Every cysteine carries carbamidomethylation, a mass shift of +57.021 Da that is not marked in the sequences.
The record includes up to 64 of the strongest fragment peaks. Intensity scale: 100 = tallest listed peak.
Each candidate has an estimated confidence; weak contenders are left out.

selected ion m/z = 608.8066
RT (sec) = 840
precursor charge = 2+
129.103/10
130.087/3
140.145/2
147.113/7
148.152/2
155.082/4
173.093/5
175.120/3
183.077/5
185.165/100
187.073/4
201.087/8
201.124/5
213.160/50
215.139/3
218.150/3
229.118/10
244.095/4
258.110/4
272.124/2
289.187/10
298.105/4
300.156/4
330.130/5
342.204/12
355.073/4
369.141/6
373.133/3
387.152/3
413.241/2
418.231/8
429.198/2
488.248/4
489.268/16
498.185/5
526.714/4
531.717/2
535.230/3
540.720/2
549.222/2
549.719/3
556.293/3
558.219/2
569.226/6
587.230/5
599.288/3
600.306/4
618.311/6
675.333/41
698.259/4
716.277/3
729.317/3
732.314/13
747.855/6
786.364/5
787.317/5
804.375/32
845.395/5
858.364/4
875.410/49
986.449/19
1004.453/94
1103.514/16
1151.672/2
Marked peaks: y1 147.113, y2 218.150, y3 289.187, y4 418.231, y5 489.268, y6 618.311, y7 675.333, y8 804.375, y9 875.410, y10 1004.453, y11 1103.514, b2 213.160, b3 342.204, b4 413.241, y1-H2O 129.103, y1-NH3 130.087, y2-NH3 201.124, y6-H2O 600.306, y8-H2O 786.364, y10-H2O 986.449, a2 185.165, Q[Deamidated]A-CO internal 173.093, EG internal 187.073, Q[Deamidated]A internal 201.087, VQ[Deamidated] internal 229.118, AEG internal 258.110, AEA internal 272.124, VQ[Deamidated]A internal 300.156, Q[Deamidated]AE internal 330.130, Q[Deamidated]AEG internal 387.152, VQ[Deamidated]AE internal 429.198
Best hit: IVQ[Deamidated]AEGEAEAAK, 99%
Calculated mass: 1215.5983 Da | Error: +0.3 ppm | Bonds covered: 11 of 11 | Source protein: Prohibitin-2 (PHB2, Q99623) | Residues: 225-236 | Protein's organism: Homo sapiens | Observed mass: 1215.599 Da | Residues whose order the peaks leave open: none

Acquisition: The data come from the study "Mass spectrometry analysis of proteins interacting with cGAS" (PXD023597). Derived from Homo sapiens. The sample: strain: HEK293A; material: cell lysate immunoprecipitate; extract: S-protein agarose pull-down, SDS-PAGE gel slices, trypsin digest. Enzyme: trypsin. Mass spectrometer: LTQ Orbitrap Elite. Fragmentation method: HCD.